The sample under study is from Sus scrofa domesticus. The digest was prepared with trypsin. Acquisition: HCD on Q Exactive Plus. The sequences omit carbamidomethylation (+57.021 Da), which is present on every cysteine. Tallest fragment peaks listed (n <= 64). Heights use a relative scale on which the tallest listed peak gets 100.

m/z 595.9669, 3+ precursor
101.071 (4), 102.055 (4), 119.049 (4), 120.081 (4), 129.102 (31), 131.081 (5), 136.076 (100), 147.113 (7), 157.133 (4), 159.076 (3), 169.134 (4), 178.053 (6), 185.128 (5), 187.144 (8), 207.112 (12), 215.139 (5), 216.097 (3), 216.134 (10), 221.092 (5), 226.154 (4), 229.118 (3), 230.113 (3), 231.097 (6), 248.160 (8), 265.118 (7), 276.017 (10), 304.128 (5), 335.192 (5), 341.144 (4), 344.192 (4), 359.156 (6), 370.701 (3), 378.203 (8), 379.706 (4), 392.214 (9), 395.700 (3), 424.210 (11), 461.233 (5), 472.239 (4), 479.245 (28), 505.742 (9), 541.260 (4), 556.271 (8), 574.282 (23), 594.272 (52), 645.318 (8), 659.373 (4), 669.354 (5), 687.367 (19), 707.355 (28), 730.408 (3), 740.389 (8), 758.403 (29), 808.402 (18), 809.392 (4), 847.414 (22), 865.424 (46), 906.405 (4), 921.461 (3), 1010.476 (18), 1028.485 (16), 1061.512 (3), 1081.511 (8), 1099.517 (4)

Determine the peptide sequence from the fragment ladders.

Precursor m/z = 595.9669, charge = 3+, neutral mass = 1784.879 Da.

y fragments, read from the C-terminus, starting with one water and one proton (19.018):
y1 147.113: +128.095 = K
y2 248.160: +101.047 = T
y3 335.192: +87.032 = S
y4 392.214: +57.022 = G
y5 479.245: +87.031 = S
y6 594.272: +115.027 = D
y7 707.355: +113.083 = L/I
y8 808.402: +101.047 = T
y9 865.424: +57.022 = G
y10 1028.485: +163.061 = Y
y11 1099.517: +71.032 = A
From the final y ion to the full peptide (MH+): 686.37 = a stretch of undetermined residues

b ladder, starting at 1.007 for a proton, read from the N-terminus:
b2 216.134: +215.127 = a gap (could be K + S, in either order)
b3 344.192: +128.058 = Q
b5 574.282: +230.090 = a gap (could be E + T, or M + V, in either order)
b6 687.367: +113.085 = L/I
b7 758.403: +71.036 = A
b8 921.461: +163.058 = Y

Reading, N- to C-terminus: [215.127]Q[230.090]LAYGTLDSGSTK (unresolved stretches are given as masses). Mass does not tell L from I, so L stands for either.

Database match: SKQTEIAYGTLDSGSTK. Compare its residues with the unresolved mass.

- SK: calculated 215.127, observed 215.127
- TE: calculated 230.090, observed 230.090
The whole peptide comes to 1784.879 Da, against 1784.879 measured.

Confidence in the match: 0.99
Fragment annotation: 101.071 = immonium Q, 102.055 = immonium E, 129.102 = y1-18, 131.081 = int GT-28, 136.076 = immonium Y, 147.113 = y1, 157.133 = int IA-28, 159.076 = int GT, 185.128 = int IA, 187.144 = int TL-28, 215.139 = int TL, 216.134 = b2, 221.092 = int YG, 229.118 = int LD, 230.113 = int QT, 231.097 = int TE, 248.160 = y2, 335.192 = y3, 341.144 = int QTE-18, 344.192 = b3, 359.156 = int QTE, 370.701 = b7-18(2+), 379.706 = b7(2+), 392.214 = y4, 395.700 = y8-18(2+), 424.210 = y9-18(2+), 461.233 = b8(2+), 472.239 = int QTEI, 479.245 = y5, 505.742 = y10-18(2+), 541.260 = y11-18(2+), 556.271 = b5-18, 574.282 = b5, 594.272 = y6, 645.318 = b12-18(2+), 659.373 = a6, 669.354 = b6-18, 687.367 = b6, 707.355 = y7, 730.408 = a7, 740.389 = b7-18, 758.403 = b7, 808.402 = y8, 847.414 = y9-18, 865.424 = y9, 921.461 = b8, 1010.476 = y10-18, 1028.485 = y10, 1081.511 = y11-18, 1099.517 = y11